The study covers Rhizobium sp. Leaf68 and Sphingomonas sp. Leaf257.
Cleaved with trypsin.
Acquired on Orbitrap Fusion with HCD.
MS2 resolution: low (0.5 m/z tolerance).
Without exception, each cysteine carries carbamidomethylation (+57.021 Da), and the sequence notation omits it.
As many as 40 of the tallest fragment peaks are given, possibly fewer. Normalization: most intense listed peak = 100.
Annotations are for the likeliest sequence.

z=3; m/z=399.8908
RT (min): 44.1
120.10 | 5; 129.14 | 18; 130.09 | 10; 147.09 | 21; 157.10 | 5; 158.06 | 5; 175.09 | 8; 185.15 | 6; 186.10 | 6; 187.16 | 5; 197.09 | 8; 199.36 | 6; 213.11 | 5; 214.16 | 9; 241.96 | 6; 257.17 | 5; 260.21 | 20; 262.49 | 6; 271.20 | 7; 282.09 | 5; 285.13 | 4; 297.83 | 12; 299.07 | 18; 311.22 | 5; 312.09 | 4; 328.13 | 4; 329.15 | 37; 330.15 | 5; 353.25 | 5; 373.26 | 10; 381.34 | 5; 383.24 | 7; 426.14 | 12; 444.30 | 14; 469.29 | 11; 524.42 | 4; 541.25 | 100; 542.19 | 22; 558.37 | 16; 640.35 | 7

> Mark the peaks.
147.09 (y1) | 260.21 (y2) | 373.26 (y3) | 444.30 (y4) | 558.37 (y5) | 214.16 (b2) | 329.15 (b3) | 426.14 (b4) | 541.25 (b5) | 640.35 (b6) | 129.14 (y1-H2O) | 197.09 (b2-NH3) | 311.22 (b3-H2O) | 186.10 (a2) | 542.19 (b5 iso1)

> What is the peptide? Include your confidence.
1. GRDPDVNALLK	0.99

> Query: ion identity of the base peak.
m/z 541.25 is due to b5, that is, the first 5 residues (GRDPD), charge 1+.